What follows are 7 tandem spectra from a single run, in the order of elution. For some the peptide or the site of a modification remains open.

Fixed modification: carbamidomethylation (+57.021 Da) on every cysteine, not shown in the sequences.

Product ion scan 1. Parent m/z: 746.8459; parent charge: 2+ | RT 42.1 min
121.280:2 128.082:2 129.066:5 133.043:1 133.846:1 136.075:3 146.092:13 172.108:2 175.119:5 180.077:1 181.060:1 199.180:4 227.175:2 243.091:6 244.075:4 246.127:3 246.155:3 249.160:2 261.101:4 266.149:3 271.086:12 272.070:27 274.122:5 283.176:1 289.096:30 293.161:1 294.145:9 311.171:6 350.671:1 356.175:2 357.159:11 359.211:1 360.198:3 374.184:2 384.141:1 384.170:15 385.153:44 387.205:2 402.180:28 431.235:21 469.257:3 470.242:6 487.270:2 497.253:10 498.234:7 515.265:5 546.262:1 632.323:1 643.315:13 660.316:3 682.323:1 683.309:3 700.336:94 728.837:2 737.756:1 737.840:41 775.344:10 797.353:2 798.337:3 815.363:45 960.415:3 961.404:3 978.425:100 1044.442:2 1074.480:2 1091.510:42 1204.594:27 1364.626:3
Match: QCLIYDGPDANAR
Estimated confidence: 0.99
Other contenders: none in contention
Precursor neutral mass: 1491.677 Da
Interpreted peaks:
- y1, 175.12
- y2, 246.16
- y3, 360.20
- y4, 431.24
- y5, 546.26
- y6, 643.32
- y7, 700.34
- y7++, 350.67
- y8, 815.36
- y9, 978.43
- y10, 1091.51
- y11, 1204.59
- y12, 1364.63
- b2, 289.10
- b3, 402.18
- b4, 515.27
- y7-H2O, 682.32
- y7-NH3, 683.31
- y8-H2O, 797.35
- y8-NH3, 798.34
- y9-H2O, 960.42
- y9-NH3, 961.40
- y10-NH3, 1074.48
- b2-H2O, 271.09
- b2-NH3, 272.07
- b3-H2O, 384.17
- b3-NH3, 385.15
- b4-H2O, 497.25
- b4-NH3, 498.23
- b5-H2O, 660.32
- b6-H2O, 775.34
- b9-H2O, 1044.44
- a2, 261.10
- a3, 374.18
- a4, 487.27
- p-H2O++, 737.84
- internal LI-CO, 199.18
- internal LI, 227.18
- internal CL-CO, 246.13
- internal CL, 274.12
- internal CLI, 387.21
- imm(C(cam)), 133.04
- imm(Y), 136.08

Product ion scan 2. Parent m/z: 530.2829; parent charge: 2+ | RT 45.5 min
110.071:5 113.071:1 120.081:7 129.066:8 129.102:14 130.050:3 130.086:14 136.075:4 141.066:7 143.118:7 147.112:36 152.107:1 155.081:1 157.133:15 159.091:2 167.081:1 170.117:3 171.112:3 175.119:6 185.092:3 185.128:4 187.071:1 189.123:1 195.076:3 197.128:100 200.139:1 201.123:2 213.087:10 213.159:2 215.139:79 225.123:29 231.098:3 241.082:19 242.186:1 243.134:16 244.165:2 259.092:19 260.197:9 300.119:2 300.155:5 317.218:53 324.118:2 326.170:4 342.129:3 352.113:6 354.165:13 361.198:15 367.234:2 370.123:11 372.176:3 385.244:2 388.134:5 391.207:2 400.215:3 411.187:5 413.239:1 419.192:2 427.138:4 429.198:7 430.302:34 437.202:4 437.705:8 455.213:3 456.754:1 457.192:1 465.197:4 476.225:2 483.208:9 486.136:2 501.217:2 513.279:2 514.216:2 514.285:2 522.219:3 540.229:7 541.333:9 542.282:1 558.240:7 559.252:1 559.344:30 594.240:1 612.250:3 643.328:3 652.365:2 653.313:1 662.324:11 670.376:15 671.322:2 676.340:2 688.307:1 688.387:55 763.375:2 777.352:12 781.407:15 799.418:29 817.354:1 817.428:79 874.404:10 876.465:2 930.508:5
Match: ELEEELGIK
Estimated confidence: 0.99
Other contenders: none in contention
Precursor neutral mass: 1058.551 Da
Interpreted peaks:
- y1, 147.11
- y2, 260.20
- y3, 317.22
- y4, 430.30
- y5, 559.34
- y6, 688.39
- y7, 817.43
- y8, 930.51
- b2, 243.13
- b3, 372.18
- b4, 501.22
- y1-H2O, 129.10
- y1-NH3, 130.09
- y2-H2O, 242.19
- y5-H2O, 541.33
- y6-H2O, 670.38
- y7-H2O, 799.42
- y7-H2O++, 400.22
- y8-H2O++, 456.75
- b2-H2O, 225.12
- b3-H2O, 354.17
- b4-H2O, 483.21
- b5-H2O, 612.25
- a2, 215.14
- internal LG-CO, 143.12
- internal LG, 171.11
- internal EE-CO, 231.10
- internal EE-H2O, 241.08
- internal EE, 259.09
- internal ELG, 300.16
- internal EEE-H2O, 370.12
- internal EEE, 388.13
- internal ELGI, 413.24
- internal EELG, 429.20

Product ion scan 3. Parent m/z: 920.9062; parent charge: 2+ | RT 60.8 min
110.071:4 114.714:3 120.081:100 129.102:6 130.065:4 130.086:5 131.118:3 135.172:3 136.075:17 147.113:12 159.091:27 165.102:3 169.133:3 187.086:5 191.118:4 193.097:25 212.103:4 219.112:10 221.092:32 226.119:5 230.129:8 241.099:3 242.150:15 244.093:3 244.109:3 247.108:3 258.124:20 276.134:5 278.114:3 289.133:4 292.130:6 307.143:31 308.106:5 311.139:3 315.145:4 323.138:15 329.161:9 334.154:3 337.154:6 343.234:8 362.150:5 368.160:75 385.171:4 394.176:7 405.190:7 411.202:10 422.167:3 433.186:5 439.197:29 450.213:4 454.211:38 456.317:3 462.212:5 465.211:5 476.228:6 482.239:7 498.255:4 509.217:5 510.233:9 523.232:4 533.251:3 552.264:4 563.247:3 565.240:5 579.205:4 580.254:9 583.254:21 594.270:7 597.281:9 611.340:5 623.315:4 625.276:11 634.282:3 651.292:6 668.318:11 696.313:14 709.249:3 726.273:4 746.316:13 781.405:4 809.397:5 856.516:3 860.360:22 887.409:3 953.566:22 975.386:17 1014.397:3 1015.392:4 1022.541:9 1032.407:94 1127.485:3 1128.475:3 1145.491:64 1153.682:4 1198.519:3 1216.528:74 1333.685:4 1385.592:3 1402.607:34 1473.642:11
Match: GYFAWALGDNYEFCK
Estimated confidence: 0.99
Other contenders: none in contention
Precursor neutral mass: 1839.798 Da
Interpreted peaks:
- y1, 147.11
- y2, 307.14
- y3, 454.21
- y4, 583.25
- y5, 746.32
- y6, 860.36
- y7, 975.39
- y8, 1032.41
- y9, 1145.49
- y10, 1216.53
- y11, 1402.61
- y12, 1473.64
- b2, 221.09
- b3, 368.16
- b4, 439.20
- b5, 625.28
- b6, 696.31
- b7, 809.40
- y1-H2O, 129.10
- y1-NH3, 130.09
- y2-H2O, 289.13
- y4-H2O, 565.24
- y8-H2O, 1014.40
- y9-H2O, 1127.49
- y9-NH3, 1128.48
- y10-H2O, 1198.52
- y11-NH3, 1385.59
- a2, 193.10
- a4, 411.20
- a5, 597.28
- a6, 668.32
- a7, 781.41
- internal FA-CO, 191.12
- internal FA, 219.11
- internal AW-CO, 230.13
- internal ALG, 242.15
- internal AW, 258.12
- internal NY, 278.11
- internal FC, 308.11
- internal YF, 311.14
- internal AWA, 329.16
- internal FAW, 405.19
- internal FAWA, 476.23
- imm(F), 120.08
- imm(Y), 136.08
- imm(W), 159.09

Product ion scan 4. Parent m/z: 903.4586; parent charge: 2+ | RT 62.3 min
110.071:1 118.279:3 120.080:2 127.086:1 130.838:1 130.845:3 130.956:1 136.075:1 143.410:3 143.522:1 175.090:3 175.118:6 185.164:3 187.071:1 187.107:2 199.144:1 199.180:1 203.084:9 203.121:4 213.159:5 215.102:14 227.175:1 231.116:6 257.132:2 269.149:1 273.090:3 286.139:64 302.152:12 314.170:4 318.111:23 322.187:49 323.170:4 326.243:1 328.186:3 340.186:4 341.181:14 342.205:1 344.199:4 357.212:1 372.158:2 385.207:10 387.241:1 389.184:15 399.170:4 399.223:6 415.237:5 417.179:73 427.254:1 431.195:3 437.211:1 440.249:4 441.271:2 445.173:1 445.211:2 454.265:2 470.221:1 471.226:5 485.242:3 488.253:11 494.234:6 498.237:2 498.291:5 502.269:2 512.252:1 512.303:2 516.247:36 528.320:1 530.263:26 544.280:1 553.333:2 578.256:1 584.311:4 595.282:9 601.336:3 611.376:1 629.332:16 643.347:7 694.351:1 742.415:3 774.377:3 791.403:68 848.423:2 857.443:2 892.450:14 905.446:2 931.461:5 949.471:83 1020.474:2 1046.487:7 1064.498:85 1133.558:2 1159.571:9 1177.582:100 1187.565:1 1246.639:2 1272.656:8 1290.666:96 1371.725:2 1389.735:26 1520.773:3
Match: VDAMVILDGTPVTGDFR
Estimated confidence: 0.99
Other contenders: none in contention
Precursor neutral mass: 1804.903 Da
Interpreted peaks:
- y1, 175.12
- y2, 322.19
- y3, 437.21
- y4, 494.23
- y5, 595.28
- y6, 694.35
- y7, 791.40
- y8, 892.45
- y9, 949.47
- y10, 1064.50
- y11, 1177.58
- y12, 1290.67
- y13, 1389.74
- y14, 1520.77
- b2, 215.10
- b3, 286.14
- b4, 417.18
- b5, 516.25
- b6, 629.33
- b7, 742.42
- b8, 857.44
- y5-NH3, 578.26
- y7-NH3, 774.38
- y9-H2O, 931.46
- y10-H2O, 1046.49
- y11-H2O, 1159.57
- y12-H2O, 1272.66
- y13-H2O, 1371.73
- b4-H2O, 399.17
- b5-H2O, 498.24
- a2, 187.11
- a4, 389.18
- a5, 488.25
- a6, 601.34
- internal AM-CO, 175.09
- internal VI-CO, 185.16
- internal DA, 187.07
- internal IL-CO, 199.18
- internal AM, 203.08
- internal MV-CO, 203.12
- internal VI, 213.16
- internal IL, 227.18
- internal MV, 231.12
- internal AMV, 302.15
- internal DAM, 318.11
- internal VIL, 326.24
- internal MVI, 344.20
- internal ILDG, 399.22
- internal AMVI, 415.24
- internal VILD, 441.27
- internal PVTGD, 470.22
- imm(F), 120.08

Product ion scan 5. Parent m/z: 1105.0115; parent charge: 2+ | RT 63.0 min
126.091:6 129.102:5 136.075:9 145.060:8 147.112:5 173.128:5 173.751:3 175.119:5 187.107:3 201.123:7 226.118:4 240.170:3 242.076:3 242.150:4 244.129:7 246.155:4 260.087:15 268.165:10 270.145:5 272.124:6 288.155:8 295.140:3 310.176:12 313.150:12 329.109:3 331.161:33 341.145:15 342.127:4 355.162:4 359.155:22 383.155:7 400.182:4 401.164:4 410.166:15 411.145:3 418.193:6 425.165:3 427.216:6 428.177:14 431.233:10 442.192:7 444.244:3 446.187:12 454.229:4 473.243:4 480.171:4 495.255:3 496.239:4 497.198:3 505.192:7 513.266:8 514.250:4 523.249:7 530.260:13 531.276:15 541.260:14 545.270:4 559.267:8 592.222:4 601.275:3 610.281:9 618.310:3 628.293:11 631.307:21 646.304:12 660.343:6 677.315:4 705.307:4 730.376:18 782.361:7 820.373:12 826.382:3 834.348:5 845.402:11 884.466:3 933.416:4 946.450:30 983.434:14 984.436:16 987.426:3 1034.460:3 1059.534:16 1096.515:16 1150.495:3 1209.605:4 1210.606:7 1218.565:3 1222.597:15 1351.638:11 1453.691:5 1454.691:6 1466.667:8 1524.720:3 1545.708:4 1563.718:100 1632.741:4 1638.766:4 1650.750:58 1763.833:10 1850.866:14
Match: SDGVSLSPDEYITDVTGYYK
Estimated confidence: 0.99
Other contenders: none in contention
Precursor neutral mass: 2208.008 Da
Interpreted peaks:
- y1, 147.11
- y2, 310.18
- y3, 473.24
- y4, 530.26
- y5, 631.31
- y6, 730.38
- y7, 845.40
- y8, 946.45
- y9, 1059.53
- y10, 1222.60
- y11, 1351.64
- y12, 1466.67
- y13, 1563.72
- y13++, 782.36
- y14, 1650.75
- y15, 1763.83
- y16, 1850.87
- b3, 260.09
- b4, 359.16
- b5, 446.19
- b6, 559.27
- b7, 646.30
- b10, 987.43
- b11, 1150.50
- y1-H2O, 129.10
- y13-H2O, 1545.71
- y14-H2O, 1632.74
- b3-H2O, 242.08
- b4-H2O, 341.15
- b5-H2O, 428.18
- b6-H2O, 541.26
- b7-H2O, 628.29
- a4, 331.16
- a5, 418.19
- a6, 531.28
- a7, 618.31
- internal SL-CO, 173.13
- internal VS, 187.11
- internal SL, 201.12
- internal GVS-H2O, 226.12
- internal GVS, 244.13
- internal SLS-H2O, 270.15
- internal DGV, 272.12
- internal SLS, 288.16
- internal PDE, 342.13
- internal PDEY, 505.19
- imm(Y), 136.08

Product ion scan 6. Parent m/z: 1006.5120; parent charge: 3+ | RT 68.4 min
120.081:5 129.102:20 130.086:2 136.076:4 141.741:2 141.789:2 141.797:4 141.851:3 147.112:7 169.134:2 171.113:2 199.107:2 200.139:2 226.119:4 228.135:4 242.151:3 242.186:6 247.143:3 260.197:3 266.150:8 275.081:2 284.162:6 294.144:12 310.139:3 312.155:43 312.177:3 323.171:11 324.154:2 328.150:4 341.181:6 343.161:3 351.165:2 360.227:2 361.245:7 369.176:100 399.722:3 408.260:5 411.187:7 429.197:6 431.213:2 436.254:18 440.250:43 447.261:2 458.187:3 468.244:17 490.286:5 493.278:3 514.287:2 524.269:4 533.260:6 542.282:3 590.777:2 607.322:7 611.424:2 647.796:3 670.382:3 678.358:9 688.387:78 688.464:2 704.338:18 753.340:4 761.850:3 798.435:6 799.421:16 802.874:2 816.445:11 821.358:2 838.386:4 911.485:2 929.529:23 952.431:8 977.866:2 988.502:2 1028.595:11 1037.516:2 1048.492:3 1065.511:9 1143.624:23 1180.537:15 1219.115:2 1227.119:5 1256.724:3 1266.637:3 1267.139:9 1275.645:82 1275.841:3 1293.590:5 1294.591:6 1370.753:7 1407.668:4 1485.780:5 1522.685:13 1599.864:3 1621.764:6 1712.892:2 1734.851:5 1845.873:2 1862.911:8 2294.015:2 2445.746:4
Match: (pyro)-QSLGVPPQLGNACNLDNLDVLQPTETIK
Estimated confidence: 0.50
Other contenders: (pyro)-QSLGVPPQIGNACNLDNLDVLQPTETIK - 0.50
Precursor neutral mass: 3016.514 Da
Interpreted peaks under the best match:
- y1, 147.11
- y2, 260.20
- y3, 361.25
- y4, 490.29
- y6, 688.39
- y7, 816.45
- y8, 929.53
- y9, 1028.60
- y10, 1143.62
- y12, 1370.75
- y13, 1485.78
- y15, 1712.89
- y22++, 1227.12
- y23++, 1275.65
- b3, 312.16
- b4, 369.18
- b5, 468.24
- y1-H2O, 129.10
- y1-NH3, 130.09
- y2-H2O, 242.19
- y6-H2O, 670.38
- y7-H2O, 798.44
- y7-NH3, 799.42
- y7-H2O++, 399.72
- y23-H2O++, 1266.64
- y23-NH3++, 1267.14
- b3-H2O, 294.14
- b4-H2O, 351.17
- a3, 284.16
- a4, 341.18
- a5, 440.25
- internal LG, 171.11
- internal PT, 199.11
- internal NL-CO, 200.14
- internal PQ, 226.12
- internal NL, 228.14
- internal QL, 242.15
- internal CN, 275.08
- internal PTE-H2O, 310.14
- internal PPQ, 323.17
- internal PTE, 328.15
- internal NLD, 343.16
- internal PTET, 429.20
- internal PPQL, 436.25
- internal DNLD, 458.19
- internal PPQLG, 493.28
- internal PTETI, 542.28
- internal PPQLGN, 607.32

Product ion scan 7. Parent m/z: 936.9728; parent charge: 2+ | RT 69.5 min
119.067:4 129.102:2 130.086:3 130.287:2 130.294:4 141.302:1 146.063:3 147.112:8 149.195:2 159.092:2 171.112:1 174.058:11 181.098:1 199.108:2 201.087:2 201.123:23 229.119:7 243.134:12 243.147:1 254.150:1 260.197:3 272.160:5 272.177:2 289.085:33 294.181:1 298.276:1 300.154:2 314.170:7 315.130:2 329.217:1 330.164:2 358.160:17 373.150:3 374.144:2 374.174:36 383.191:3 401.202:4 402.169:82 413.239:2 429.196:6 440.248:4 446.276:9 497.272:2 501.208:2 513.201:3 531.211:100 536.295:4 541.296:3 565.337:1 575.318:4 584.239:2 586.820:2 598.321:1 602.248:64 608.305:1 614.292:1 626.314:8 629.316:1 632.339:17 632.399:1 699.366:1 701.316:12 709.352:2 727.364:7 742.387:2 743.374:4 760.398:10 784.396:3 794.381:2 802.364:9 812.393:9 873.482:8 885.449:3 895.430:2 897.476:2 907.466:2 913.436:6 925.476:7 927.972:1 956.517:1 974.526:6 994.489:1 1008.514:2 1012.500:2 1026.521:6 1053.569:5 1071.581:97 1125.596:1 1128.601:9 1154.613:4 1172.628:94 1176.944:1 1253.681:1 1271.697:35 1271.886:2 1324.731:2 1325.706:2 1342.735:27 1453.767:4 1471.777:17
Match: (ac)-MDIEAVTPTLQGEWIK
Estimated confidence: 0.99
Other contenders: none in contention
Precursor neutral mass: 1871.931 Da
Interpreted peaks:
- y1, 147.11
- y2, 260.20
- y3, 446.28
- y4, 575.32
- y5, 632.34
- y6, 760.40
- y7, 873.48
- y8, 974.53
- y9, 1071.58
- y9++, 536.30
- y10, 1172.63
- y10++, 586.82
- y11, 1271.70
- y12, 1342.74
- y13, 1471.78
- b1, 174.06
- b2, 289.09
- b3, 402.17
- b4, 531.21
- b5, 602.25
- b6, 701.32
- b7, 802.36
- y1-H2O, 129.10
- y1-NH3, 130.09
- y6-H2O, 742.39
- y6-NH3, 743.37
- y8-H2O, 956.52
- y9-H2O, 1053.57
- y10-H2O, 1154.61
- y11-H2O, 1253.68
- y12-H2O, 1324.73
- y12-NH3, 1325.71
- y13-H2O, 1453.77
- b4-H2O, 513.20
- b5-H2O, 584.24
- a1, 146.06
- a3, 374.17
- p-H2O++, 927.97
- internal AV, 171.11
- internal TP-H2O, 181.10
- internal TP, 199.11
- internal EA, 201.09
- internal VT, 201.12
- internal DI, 229.12
- internal IE, 243.13
- internal AVT-H2O, 254.15
- internal AVT, 272.16
- internal EAV, 300.15
- internal IEA, 314.17
- internal QGE, 315.13
- internal DIE, 358.16
- internal GEW, 373.15
- internal EAVT, 401.20
- internal IEAV, 413.24
- internal DIEA, 429.20
- internal PTLQ, 440.25
- internal PTLQG, 497.27
- internal QGEW, 501.21
- internal PTLQGE, 626.31
- imm(W), 159.09

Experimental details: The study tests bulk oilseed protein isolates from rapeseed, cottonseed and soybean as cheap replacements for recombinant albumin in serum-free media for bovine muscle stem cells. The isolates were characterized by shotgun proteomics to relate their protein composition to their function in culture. Conditions of this sample: organism: Brassica napus; material: rapeseed protein isolate; extract: alkaline extraction, acid precipitation, soluble at pH 7.2, ultrafiltration 3 kDa. Digestion: trypsin. Instrument: Orbitrap Exploris 480, HCD.